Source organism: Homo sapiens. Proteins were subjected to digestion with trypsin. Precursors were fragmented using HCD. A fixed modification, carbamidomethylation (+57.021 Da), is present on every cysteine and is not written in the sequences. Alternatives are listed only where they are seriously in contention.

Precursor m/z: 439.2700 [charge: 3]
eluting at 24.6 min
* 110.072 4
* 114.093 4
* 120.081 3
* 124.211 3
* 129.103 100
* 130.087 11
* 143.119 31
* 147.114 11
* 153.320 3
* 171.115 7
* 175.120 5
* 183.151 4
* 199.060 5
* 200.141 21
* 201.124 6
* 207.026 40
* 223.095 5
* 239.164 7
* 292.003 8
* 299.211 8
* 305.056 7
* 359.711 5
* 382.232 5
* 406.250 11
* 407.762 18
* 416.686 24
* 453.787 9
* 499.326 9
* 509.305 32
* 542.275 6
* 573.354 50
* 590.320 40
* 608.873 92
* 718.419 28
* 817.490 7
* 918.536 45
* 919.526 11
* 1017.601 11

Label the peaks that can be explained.
147.114 (y1), 590.320 (y5), 718.419 (y6), 359.711 (y6++), 817.490 (y7), 918.536 (y8), 1017.601 (y9), 509.305 (y9++), 573.354 (y10++), 608.873 (y11++), 406.250 (y11+++), 171.115 (b2), 299.211 (b3), 499.326 (b5), 129.103 (y1-H2O), 130.087 (y1-NH3), 143.119 (a2), 200.141 (int AK), 201.124 (int VT)

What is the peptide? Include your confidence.
VAKVTVKSENLK
ID confidence: 90%